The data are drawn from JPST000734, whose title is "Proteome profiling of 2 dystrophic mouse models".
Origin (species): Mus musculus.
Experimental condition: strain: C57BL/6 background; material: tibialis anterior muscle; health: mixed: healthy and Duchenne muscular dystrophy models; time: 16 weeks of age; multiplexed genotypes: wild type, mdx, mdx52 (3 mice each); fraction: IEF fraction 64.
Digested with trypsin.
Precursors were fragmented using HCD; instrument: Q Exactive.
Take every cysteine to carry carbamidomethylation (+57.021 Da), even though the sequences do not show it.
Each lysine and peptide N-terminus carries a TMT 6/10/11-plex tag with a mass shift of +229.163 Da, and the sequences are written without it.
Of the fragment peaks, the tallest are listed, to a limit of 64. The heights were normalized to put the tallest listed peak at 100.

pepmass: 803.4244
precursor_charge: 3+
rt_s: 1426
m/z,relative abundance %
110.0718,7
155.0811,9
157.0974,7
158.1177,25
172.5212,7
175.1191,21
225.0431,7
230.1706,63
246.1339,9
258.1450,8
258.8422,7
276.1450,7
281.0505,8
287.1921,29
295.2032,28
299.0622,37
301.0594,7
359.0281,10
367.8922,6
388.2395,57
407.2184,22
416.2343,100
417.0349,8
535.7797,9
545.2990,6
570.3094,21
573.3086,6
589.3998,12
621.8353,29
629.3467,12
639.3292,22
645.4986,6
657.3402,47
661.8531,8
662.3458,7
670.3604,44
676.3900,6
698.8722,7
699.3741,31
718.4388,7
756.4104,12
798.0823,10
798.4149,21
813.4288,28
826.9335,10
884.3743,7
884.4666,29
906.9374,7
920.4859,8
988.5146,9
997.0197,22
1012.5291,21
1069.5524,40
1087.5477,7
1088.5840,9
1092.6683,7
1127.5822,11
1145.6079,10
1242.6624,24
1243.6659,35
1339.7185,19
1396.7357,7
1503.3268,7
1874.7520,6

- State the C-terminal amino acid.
  The residue is arginine (R).

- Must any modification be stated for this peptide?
  No modifications to list.

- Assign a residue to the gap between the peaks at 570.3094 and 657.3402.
  Taking the difference yields 87.0308, in agreement with serine (S), residue mass 87.0320.

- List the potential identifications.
  GEPGSVGAQGPPGPSGEEGKR
How sure: 0.99

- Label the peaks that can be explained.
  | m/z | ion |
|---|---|
| 155.0811 | int. PG |
| 157.0974 | int. VG |
| 175.1191 | y1 |
| 230.1706 | tag ion |
| 287.1921 | b1 |
| 295.2032 | y3++ |
| 388.2395 | a2 |
| 416.2343 | b2 |
| 570.3094 | b4 |
| 573.3086 | y9++ |
| 589.3998 | y3 |
| 621.8353 | y10++ |
| 629.3467 | a5 |
| 639.3292 | b5-H2O |
| 657.3402 | b5 |
| 661.8531 | y11-NH3++ |
| 670.3604 | y11++ |
| 698.8722 | y12++ |
| 718.4388 | y4 |
| 756.4104 | b6 |
| 798.4149 | y14++ |
| 813.4288 | b7 |
| 826.9335 | y15++ |
| 884.4666 | b8 |
| 988.5146 | y19-NH3++ |
| 997.0197 | y19++ |
| 1012.5291 | b9 |
| 1069.5524 | b10 |
| 1088.5840 | y8 |
| 1145.6079 | y9 |
| 1242.6624 | y10 |
| 1243.6659 | y10 isotope |
| 1339.7185 | y11 |
| 1396.7357 | y12 |

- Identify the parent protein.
  Collagen alpha-2(I) chain (Col1a2, Q01149), residues 367 to 387.

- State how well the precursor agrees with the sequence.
  theoretical_mz=803.4239; error=+0.7 ppm.